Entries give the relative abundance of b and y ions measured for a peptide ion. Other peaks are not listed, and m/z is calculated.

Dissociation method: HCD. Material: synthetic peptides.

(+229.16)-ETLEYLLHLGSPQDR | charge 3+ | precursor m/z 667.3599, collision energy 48
175.119 | 0.37 (y_1)
359.213 | 0.17 (b_1)
455.230 | 0.05 (y_8++)
460.260 | 0.27 (b_2)
515.257 | 0.10 (y_4)
573.345 | 0.27 (b_3)
602.289 | 0.02 (y_5)
659.311 | 0.29 (y_6)
702.387 | 1.00 (b_4)
772.395 | 0.21 (y_7)
865.450 | 0.43 (b_5)
909.454 | 0.07 (y_8)
978.535 | 0.15 (b_6)
1022.538 | 0.03 (y_9)
1091.619 | 0.02 (b_7)

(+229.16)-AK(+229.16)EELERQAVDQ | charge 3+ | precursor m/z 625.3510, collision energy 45
147.076 | 0.36 (y_1)
262.103 | 0.39 (y_2)
301.207 | 0.55 (b_1)
329.736 | 0.16 (b_2++)
394.258 | 0.31 (b_3++)
458.779 | 1.00 (b_4++)
515.321 | 0.65 (b_5++)
579.842 | 0.99 (b_6++)
657.893 | 0.56 (b_7++)
716.369 | 0.28 (y_6)
721.922 | 0.08 (b_8++)
757.441 | 0.09 (b_9++)
787.423 | 0.35 (y_11++)
958.495 | 0.18 (y_8)
1087.538 | 0.09 (y_9)

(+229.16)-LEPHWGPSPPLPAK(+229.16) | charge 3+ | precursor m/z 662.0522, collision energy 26
272.686 | 0.11 (y_3++)
329.228 | 0.01 (y_4++)
343.254 | 0.07 (b_1)
353.708 | 0.28 (b_4++)
376.276 | 0.18 (y_1)
377.755 | 0.03 (y_5++)
426.281 | 1.00 (y_6++)
446.748 | 0.13 (b_5++)
447.313 | 0.06 (y_2)
469.797 | 0.01 (y_7++)
472.297 | 0.30 (b_2)
475.258 | 0.45 (b_6++)
518.324 | 0.03 (y_8++)
523.785 | 0.14 (b_7++)
544.366 | 0.87 (y_3)
546.834 | 0.01 (y_9++)
567.301 | 0.17 (b_8++)
569.350 | 0.07 (b_3)
615.827 | 0.06 (b_9++)
639.874 | 0.04 (y_10++)
657.450 | 0.10 (y_4)
664.353 | 0.04 (b_10++)

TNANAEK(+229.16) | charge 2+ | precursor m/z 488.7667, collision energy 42
216.098 | 0.89 (b_2)
287.135 | 0.14 (b_3)
376.276 | 1.00 (y_1)
505.318 | 0.65 (y_2)
576.355 | 0.63 (y_3)
690.398 | 0.35 (y_4)
761.435 | 0.25 (y_5)

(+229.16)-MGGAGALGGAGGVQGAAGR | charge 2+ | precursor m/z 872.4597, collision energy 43
175.119 | 0.45 (y_1)
232.140 | 0.12 (y_2)
303.178 | 0.11 (y_3)
361.211 | 0.66 (b_1)
374.215 | 0.11 (y_4)
418.232 | 0.29 (b_2)
431.236 | 0.26 (y_5)
475.254 | 0.39 (b_3)
546.291 | 0.26 (b_4)
559.295 | 0.11 (y_6)
603.312 | 0.73 (b_5)
674.349 | 1.00 (b_6)
715.385 | 0.09 (y_8)
772.406 | 0.16 (y_9)
787.433 | 0.36 (b_7)
844.455 | 0.26 (b_8)
900.465 | 0.20 (y_11)
901.476 | 0.37 (b_9)
957.486 | 0.39 (y_12)
972.513 | 0.16 (b_10)
1029.535 | 0.08 (b_11)
1070.570 | 0.18 (y_13)
1086.556 | 0.24 (b_12)
1141.607 | 0.14 (y_14)
1198.629 | 0.24 (y_15)
1269.666 | 0.10 (y_16)
1383.709 | 0.28 (y_18)

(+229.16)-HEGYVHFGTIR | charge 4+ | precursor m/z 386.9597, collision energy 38
175.119 | 0.56 (y_1)
184.118 | 0.35 (b_1++)
248.639 | 0.18 (b_2++)
277.150 | 0.47 (b_3++)
288.203 | 0.12 (y_2)
358.682 | 0.15 (b_4++)
365.703 | 0.26 (y_6++)
367.229 | 0.76 (b_1)
389.251 | 0.18 (y_3)
446.272 | 1.00 (y_4)
496.272 | 0.15 (b_2)
553.293 | 0.53 (b_3)
593.341 | 0.59 (y_5)
716.357 | 0.47 (b_4)
730.399 | 0.15 (y_6)
815.425 | 0.12 (b_5)
829.468 | 0.03 (y_7)

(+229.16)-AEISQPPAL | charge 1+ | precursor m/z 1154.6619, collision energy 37
203.139 | 0.03 (y_2)
300.192 | 0.35 (y_3)
301.207 | 0.25 (b_1)
397.245 | 0.63 (y_4)
430.250 | 1.00 (b_2)
543.334 | 0.47 (b_3)
630.366 | 0.53 (b_4)
758.425 | 0.40 (b_5)
854.462 | 0.05 (y_8)

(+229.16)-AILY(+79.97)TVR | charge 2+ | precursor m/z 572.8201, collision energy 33
175.119 | 1.00 (y_1)
274.187 | 0.09 (y_2)
301.207 | 0.36 (b_1)
375.235 | 0.03 (y_3)
414.291 | 0.23 (b_2)
527.375 | 0.23 (b_3)
618.265 | 0.06 (y_4)
731.349 | 0.12 (y_5)
770.405 | 0.11 (b_4)
844.433 | 0.17 (y_6)
871.453 | 0.18 (b_5)
970.521 | 0.16 (b_6)